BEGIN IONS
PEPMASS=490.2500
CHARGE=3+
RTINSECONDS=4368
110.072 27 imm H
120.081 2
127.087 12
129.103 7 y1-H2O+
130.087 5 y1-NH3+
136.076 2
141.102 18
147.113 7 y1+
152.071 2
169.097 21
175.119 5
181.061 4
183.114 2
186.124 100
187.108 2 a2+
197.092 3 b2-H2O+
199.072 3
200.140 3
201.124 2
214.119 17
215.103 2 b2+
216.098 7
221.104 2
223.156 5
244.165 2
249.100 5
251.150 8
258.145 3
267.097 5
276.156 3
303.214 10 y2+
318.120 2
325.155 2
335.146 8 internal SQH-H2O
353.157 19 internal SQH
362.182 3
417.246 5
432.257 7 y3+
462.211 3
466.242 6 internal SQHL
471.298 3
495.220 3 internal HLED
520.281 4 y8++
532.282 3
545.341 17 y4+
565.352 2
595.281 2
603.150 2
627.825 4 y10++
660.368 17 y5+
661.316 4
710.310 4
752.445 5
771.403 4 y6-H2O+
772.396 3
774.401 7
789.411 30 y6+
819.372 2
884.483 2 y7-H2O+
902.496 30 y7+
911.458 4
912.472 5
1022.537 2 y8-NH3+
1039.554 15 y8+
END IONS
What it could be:
  N[Deamidated]VSQHLEDLERK | 0.45
  NVSQHLEDLERK picked at isotope +1 | 0.40
  NVSQ[Deamidated]HLEDLERK | 0.10
Taxon: Homo sapiens; Observed mass: 1467.728 Da

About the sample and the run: Sampled organism(s): Homo sapiens. Conditions of this sample: strain: HEK293T; material: cells; method: Q Exactive, data-dependent MS/MS. Peptides were produced with trypsin as the protease. How were the ions fragmented? By HCD.